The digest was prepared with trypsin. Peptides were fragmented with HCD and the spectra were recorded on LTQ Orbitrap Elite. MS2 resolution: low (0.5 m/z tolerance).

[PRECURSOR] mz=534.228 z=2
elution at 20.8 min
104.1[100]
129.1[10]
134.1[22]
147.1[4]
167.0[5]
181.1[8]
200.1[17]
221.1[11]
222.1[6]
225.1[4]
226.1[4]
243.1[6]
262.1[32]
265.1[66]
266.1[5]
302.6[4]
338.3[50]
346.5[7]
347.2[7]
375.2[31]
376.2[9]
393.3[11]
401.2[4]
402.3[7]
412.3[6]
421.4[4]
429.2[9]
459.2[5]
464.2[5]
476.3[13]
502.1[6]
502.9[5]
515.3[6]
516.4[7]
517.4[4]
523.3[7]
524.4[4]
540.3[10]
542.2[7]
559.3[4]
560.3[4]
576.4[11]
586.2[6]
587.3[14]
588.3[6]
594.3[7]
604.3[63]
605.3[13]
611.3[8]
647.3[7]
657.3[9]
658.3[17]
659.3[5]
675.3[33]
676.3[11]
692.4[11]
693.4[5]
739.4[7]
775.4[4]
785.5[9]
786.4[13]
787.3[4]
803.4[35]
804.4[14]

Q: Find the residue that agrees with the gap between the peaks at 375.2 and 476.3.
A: That is a gap of 101.1, so it matches threonine (T) (residue mass 101.0).

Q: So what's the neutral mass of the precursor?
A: 1066.441 Da [(m/z − 1.00728) × 2].

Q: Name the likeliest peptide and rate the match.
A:
1. NM(+15.99)ITGAAQMD - 99%

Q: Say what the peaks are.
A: 104.1 is M immonium, 265.1 is y2, 604.3 is b6, 803.4 is b8, 675.3 is b7, 262.1 is b2, 375.2 is b3, 134.1 is y1, 658.3 is b7-NH3, 587.3 is b6-NH3, 804.4 is b8 isotope, 476.3 is b4, 605.3 is b6 isotope, 786.4 is b8-NH3, 657.3 is b7-H2O, 376.2 is b3 isotope, 347.2 is a3, 647.3 is a7, 586.2 is b6-H2O, 515.3 is b5-H2O, 588.3 is b6-NH3 isotope, 459.2 is b4-NH3, 464.2 is y4, 659.3 is b7-NH3 isotope, 775.4 is a8, 787.3 is b8-NH3 isotope